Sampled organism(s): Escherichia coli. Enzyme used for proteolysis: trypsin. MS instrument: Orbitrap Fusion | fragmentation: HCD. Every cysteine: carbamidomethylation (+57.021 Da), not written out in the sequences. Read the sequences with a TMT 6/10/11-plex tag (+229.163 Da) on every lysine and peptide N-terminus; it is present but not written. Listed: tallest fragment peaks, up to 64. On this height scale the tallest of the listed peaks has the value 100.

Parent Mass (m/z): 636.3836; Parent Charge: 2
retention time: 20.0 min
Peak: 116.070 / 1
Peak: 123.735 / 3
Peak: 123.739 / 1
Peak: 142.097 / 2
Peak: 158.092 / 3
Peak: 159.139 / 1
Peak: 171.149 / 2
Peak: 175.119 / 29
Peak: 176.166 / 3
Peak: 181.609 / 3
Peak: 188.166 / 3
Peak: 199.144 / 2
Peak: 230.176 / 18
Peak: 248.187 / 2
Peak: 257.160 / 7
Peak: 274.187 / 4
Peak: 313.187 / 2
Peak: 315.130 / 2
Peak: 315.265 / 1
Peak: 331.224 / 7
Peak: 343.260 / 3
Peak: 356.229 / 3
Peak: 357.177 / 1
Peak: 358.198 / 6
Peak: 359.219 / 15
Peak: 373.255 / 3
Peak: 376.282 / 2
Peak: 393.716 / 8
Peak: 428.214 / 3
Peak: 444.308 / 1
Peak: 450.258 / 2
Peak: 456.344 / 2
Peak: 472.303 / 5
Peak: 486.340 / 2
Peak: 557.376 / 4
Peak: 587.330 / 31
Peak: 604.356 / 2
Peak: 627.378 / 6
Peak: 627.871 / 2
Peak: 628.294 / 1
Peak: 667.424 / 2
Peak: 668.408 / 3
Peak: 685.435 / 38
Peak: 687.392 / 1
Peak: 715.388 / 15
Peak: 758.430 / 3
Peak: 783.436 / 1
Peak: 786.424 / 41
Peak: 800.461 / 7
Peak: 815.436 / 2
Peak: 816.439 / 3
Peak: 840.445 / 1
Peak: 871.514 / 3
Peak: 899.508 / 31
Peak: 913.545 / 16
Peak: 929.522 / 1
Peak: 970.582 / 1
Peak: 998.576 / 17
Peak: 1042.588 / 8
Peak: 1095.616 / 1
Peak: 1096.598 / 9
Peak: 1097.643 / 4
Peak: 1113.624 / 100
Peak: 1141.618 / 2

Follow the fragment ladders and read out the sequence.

A precursor at m/z 636.3836 with charge 2+ means a neutral mass of 1270.753 Da.

y ions: C-terminus first, starting mass water plus a proton (19.018):
y1 175.119: +156.101 = R
y2 274.187: +99.068 = V
y3 373.255: +99.068 = V
y4 486.340: +113.085 = L/I
y5 557.376: +71.036 = A
y6 685.435: +128.059 = Q
y7 800.461: +115.026 = D
y8 913.545: +113.084 = L/I
Remainder from the last y ion to MH+: 358.21 = E with the terminal +229.16

Take a proton (1.007) as the start and read the b series from the N-terminus:
b1 359.219: +358.212 = E with the terminal +229.16
b2 472.303: +113.084 = L/I
b3 587.330: +115.027 = D
b4 715.388: +128.058 = Q
b5 786.424: +71.036 = A
b6 899.508: +113.084 = L/I
b7 998.576: +99.068 = V
b8 1097.643: +99.067 = V
Gap from the last b ion to MH+ - H2O: 156.11 = R

Calculated mass 1270.745 Da; matched peptide ELDQALVVR. Telling L from I takes more than these masses.

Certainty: 0.99
Identified fragments:
- b5, 786.424
- y6, 685.435
- b3, 587.330
- b6, 899.508
- y1, 175.119
- b7, 998.576
- y8, 913.545
- b4, 715.388
- b1, 359.219
- y7, 800.461
- y2-17, 257.160
- a1, 331.224
- p-18(2+), 627.378
- b2, 472.303
- b8, 1097.643
- y2, 274.187
- y5, 557.376
- y1-17, 158.092
- a5, 758.430
- a6, 871.514
- y3-17, 356.229
- y6-17, 668.408
- y3, 373.255
- int. LDQA, 428.214
- p-17(2+), 627.871
- y4, 486.340
- int. VV, 199.144
- int. VV-28, 171.149
- int. DQA, 315.130
- int. QAL, 313.187
- a2, 444.308
- a7, 970.582
- a4, 687.392
- int. LDQ, 357.177
- y7-17, 783.436